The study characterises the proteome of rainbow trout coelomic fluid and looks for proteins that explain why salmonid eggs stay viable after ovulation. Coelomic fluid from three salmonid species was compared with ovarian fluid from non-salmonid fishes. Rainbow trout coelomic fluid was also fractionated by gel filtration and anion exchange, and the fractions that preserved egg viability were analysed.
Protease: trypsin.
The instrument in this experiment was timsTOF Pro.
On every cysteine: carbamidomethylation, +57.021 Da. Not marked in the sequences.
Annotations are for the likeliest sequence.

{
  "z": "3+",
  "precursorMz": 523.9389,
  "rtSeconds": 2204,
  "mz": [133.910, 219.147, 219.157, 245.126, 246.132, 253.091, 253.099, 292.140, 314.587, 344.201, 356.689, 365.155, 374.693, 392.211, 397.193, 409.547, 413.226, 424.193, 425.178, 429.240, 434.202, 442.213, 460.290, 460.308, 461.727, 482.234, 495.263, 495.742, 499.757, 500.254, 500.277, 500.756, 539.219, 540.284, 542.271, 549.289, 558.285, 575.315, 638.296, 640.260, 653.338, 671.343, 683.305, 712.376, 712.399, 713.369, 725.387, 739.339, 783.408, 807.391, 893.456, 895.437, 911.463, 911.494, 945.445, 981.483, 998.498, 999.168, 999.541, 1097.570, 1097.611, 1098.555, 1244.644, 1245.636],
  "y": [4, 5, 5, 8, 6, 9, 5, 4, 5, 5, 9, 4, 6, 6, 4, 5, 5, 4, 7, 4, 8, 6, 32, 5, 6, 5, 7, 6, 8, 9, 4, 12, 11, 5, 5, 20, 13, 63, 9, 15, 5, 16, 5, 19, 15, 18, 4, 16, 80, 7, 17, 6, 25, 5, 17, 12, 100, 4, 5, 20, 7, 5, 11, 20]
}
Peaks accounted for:
  253.09 HD internal
  356.69 y6^2
  392.21 y7^2
  424.19 SQAH internal
  425.18 AHDT internal
  460.29 y4
  499.76 y9^2
  500.25 y9^2 isotope
  540.28 y10-H2O^2
  549.29 y10^2
  558.29 y5-NH3
  575.32 y5
  671.34 y12^2
  712.38 y6
  783.41 y7
  893.46 y8-H2O
  911.46 y8
  981.48 y9-NH3
  998.50 y9
  1097.57 y10
  1244.64 y11
Candidate: VEPFVSQAHDTAIR - almost certain
PTMs: none; Chemical formula: C69H108N20O22; Theoretical neutral mass: 1568.7947 Da; Bonds covered: 9 of 13; Protein: Apolipoprotein Eb (LOC115176693, A0A674DAN4); Protein positions: 199-212; Measured neutral mass: 1568.795 Da; Residues whose order the peaks leave open: V1-E2, T11-R14